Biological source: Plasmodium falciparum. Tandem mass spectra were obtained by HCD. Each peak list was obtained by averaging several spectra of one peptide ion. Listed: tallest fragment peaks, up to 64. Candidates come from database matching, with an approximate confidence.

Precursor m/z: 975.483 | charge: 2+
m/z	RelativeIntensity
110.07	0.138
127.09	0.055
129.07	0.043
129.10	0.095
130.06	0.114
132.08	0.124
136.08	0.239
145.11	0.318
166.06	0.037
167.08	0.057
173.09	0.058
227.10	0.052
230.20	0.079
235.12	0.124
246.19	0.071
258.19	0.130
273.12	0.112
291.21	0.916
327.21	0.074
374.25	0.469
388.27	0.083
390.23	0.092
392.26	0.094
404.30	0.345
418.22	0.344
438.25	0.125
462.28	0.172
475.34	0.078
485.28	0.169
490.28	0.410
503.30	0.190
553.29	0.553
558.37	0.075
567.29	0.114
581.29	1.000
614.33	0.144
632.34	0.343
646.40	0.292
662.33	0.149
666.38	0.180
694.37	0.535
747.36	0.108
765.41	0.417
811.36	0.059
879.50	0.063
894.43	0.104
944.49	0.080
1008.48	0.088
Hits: {"(+144.10)-LC(+57.02)YIALNFDEEM(+15.99)K(+144.10)": "99%"}
Modified residues: an iTRAQ 4-plex tag on the N-terminus, carbamidomethylation on C2, oxidation on M12 and an iTRAQ 4-plex tag on K13
Theoretical neutral mass: 1948.9518 Da
Matched intensity: 66%
Backbone bonds with an ion: 9 of 12
Protein: Actin-1 (ACT1, Q8I4X0)
Location: 217-229
Taxon: Plasmodium falciparum
Order not shown by the fragments: L6-F8, D9-E10
Fragment ions: 136.08 is immonium Y, 145.11 is cleaved tag, 230.20 is a(1), 258.19 is b(1), 291.21 is y(1), 374.25 is y(2)-CH4SO, 390.23 is a(2), 418.22 is b(2), 438.25 is y(2), 503.30 is y(3)-CH4SO, 553.29 is a(3), 567.29 is y(3), 581.29 is b(3), 632.34 is y(4)-CH4SO, 666.38 is a(4), 694.37 is b(4), 747.36 is y(5)-CH4SO, 765.41 is b(5), 811.36 is y(5), 894.43 is y(6)-CH4SO, 1008.48 is y(7)-CH4SO